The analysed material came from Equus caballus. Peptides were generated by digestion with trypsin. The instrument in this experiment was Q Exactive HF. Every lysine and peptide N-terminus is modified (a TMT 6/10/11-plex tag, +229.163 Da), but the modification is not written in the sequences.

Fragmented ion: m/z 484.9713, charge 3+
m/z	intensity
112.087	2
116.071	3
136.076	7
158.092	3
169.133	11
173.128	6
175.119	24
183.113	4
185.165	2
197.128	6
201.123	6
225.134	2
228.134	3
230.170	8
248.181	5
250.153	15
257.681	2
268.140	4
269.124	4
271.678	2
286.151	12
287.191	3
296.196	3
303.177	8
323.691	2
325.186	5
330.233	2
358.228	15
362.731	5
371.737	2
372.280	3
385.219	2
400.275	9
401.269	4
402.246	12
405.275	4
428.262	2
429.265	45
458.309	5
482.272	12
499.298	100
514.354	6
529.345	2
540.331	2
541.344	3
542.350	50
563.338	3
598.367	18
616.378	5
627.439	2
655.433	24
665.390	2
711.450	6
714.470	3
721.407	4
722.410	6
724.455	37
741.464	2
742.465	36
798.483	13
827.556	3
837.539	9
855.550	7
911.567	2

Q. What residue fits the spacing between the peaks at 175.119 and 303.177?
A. The spacing comes out at 128.058. That corresponds to glutamine (Q), residue mass 128.059.

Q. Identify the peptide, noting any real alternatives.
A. QALLSLVPVQR (prob. 99%)

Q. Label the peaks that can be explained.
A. y1 (175.119); y2 (303.177); y3 (402.246); y4 (499.298); y4^2 (250.153); y5 (598.367); y6 (711.450); y7 (798.483); y8 (911.567); b1 (358.228); b2 (429.265); b3 (542.350); b4 (655.433); b5 (742.465); b6 (855.550); y1-NH3 (158.092); y2-NH3 (286.151); y3-NH3 (385.219); y4-NH3 (482.272); b5-H2O (724.455); b6-H2O (837.539); a1 (330.233); a2 (401.269); a3 (514.354); a4 (627.439); a5 (714.470); a6 (827.556); int(VP-CO) (169.133); int(LS-CO) (173.128); int(LS-H2O) (183.113); int(VP) (197.128); int(LS) (201.123); int(VQ) (228.134); int(VPV) (296.196); int(PVQ) (325.186); immonium R-NH3 (112.087); whole tag (230.170)
Probable co-eluting peptide: GIYTGLSAGLLR [z=3] - b2 (400.275); y4 (458.309); y5 (529.345); b3 (563.338); y6 (616.378); b5 (721.407)